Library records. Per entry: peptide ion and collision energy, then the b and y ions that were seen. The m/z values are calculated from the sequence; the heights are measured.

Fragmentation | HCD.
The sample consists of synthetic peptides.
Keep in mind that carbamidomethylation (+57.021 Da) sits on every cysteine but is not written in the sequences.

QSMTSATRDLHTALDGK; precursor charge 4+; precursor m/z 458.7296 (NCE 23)
[147.113,21] "y1"
[204.134,70] "y2"
[216.098,3] "b2"
[302.669,3] "y6(2+)"
[371.198,4] "y7(2+)"
[409.554,3] "y11(3+)"
[427.740,45] "y8(2+)"
[432.245,8] "y4"
[433.233,13] "y12(3+)"
[462.244,59] "y13(3+)"
[495.927,100] "y14(3+)"
[503.282,11] "y5"
[539.607,40] "y15(3+)"
[543.595,3] "b15(3+)"
[568.618,16] "y16(3+)"
[604.330,23] "y6"
[613.828,3] "y11(2+)"
[649.347,3] "y12(2+)"
[692.863,10] "y13(2+)"
[743.386,13] "y14(2+)"

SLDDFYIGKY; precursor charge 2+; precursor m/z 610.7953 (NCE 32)
[182.081,15] "y1"
[201.123,72] "b2"
[310.176,33] "y2"
[316.150,21] "b3"
[367.198,100] "y3"
[431.177,16] "b4"
[480.282,51] "y4"
[578.246,8] "b5"
[643.345,40] "y5"
[741.309,7] "b6"
[790.413,27] "y6"
[905.440,23] "y7"
[1020.467,84] "y8"
[1133.551,1] "y9"

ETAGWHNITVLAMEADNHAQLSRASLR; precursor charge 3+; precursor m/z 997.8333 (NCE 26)
[175.119,21] "y1"
[231.098,5] "b2"
[359.156,12] "b4"
[446.272,5] "y4"
[545.235,16] "b5"
[626.847,100] "y11(2+)"
[682.294,37] "b6"
[719.879,13] "y13(2+)"
[784.400,8] "y14(2+)"
[796.337,15] "b7"
[849.921,12] "y15(2+)"
[885.439,21] "y16(2+)"
[909.421,23] "b8"
[941.981,23] "y17(2+)"
[991.515,21] "y18(2+)"
[1042.039,52] "y19(2+)"
[1098.581,30] "y20(2+)"
[1155.603,56] "y21(2+)"
[1224.132,59] "y22(2+)"

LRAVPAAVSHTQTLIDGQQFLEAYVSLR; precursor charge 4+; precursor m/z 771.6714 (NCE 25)
[175.119,11] "y1"
[375.235,23] "y3"
[474.303,21] "y4"
[616.349,7] "b12(2+)"
[637.367,36] "y5"
[663.029,24] "b19(3+)"
[666.873,17] "b13(2+)"
[708.404,39] "y6"
[712.052,36] "b20(3+)"
[723.415,55] "b14(2+)"
[740.387,6] "y19(3+)"
[763.386,7] "y13(2+)"
[778.493,4] "b8"
[779.957,100] "b15(2+)"
[837.446,79] "y7"
[865.981,26] "b17(2+)"
[930.010,34] "b18(2+)"
[950.531,49] "y8"
[994.040,38] "b19(2+)"
[1002.584,5] "b10"
[1067.574,21] "b20(2+)"
[1097.599,29] "y9"
[1225.658,6] "y10"

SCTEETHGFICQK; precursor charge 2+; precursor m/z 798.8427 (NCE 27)
[147.113,19] "y1"
[248.070,47] "b2"
[275.171,28] "y2"
[349.118,17] "b3"
[435.202,82] "y3"
[445.221,4] "y7(2+)"
[478.160,13] "b4"
[495.745,4] "y8(2+)"
[548.286,33] "y4"
[560.266,7] "y9(2+)"
[607.203,10] "b5"
[624.788,18] "y10(2+)"
[675.311,64] "y11(2+)"
[695.354,17] "y5"
[708.250,14] "b6"
[725.790,5] "b12(2+)"
[752.376,100] "y6"
[755.327,16] "y12(2+)"
[845.309,36] "b7"
[889.435,69] "y7"
[902.331,19] "b8"
[990.483,51] "y8"
[1049.399,40] "b9"
[1119.525,38] "y9"
[1162.483,69] "b10"
[1248.568,29] "y10"
[1322.514,27] "b11"
[1349.615,42] "y11"
[1450.573,23] "b12"

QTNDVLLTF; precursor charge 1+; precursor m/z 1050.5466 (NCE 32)
[230.114,39] "b2"
[267.134,18] "y2"
[344.156,10] "b3"
[459.183,100] "b4"
[558.252,73] "b5"
[671.336,25] "b6"
[784.420,9] "b7"

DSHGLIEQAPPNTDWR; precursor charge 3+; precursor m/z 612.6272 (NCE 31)
[175.119,4] "y1"
[312.161,1] "b6(2+)"
[340.125,4] "b3"
[346.162,1] "y5(2+)"
[361.198,58] "y2"
[376.682,8] "b7(2+)"
[394.688,17] "y6(2+)"
[397.147,12] "b4"
[440.712,6] "b8(2+)"
[443.214,100] "y7(2+)"
[476.225,5] "y3"
[476.230,5] "b9(2+)"
[478.733,1] "y8(2+)"
[510.231,28] "b5"
[524.757,1] "b10(2+)"
[577.273,3] "y4"
[623.315,29] "b6"
[691.316,8] "y5"
[752.357,26] "b7"
[788.369,54] "y6"
[880.416,23] "b8"
[885.421,71] "y7"
[951.453,24] "b9"
[956.458,7] "y8"
[1084.517,1] "y9"

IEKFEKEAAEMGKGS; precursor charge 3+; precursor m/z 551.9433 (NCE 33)
[106.050,65] "y1"
[163.071,24] "y2"
[243.134,69] "b2"
[291.166,37] "y3"
[348.188,60] "y4"
[452.742,22] "b7(2+)"
[479.228,77] "y5"
[488.261,24] "b8(2+)"
[504.245,21] "y10(2+)"
[568.766,26] "y11(2+)"
[588.301,12] "b10(2+)"
[608.271,54] "y6"
[642.300,60] "y12(2+)"
[647.340,28] "b5"
[679.308,52] "y7"
[706.348,100] "y13(2+)"
[750.345,29] "y8"
[770.869,66] "y14(2+)"
[879.388,19] "y9"
[1007.483,23] "y10"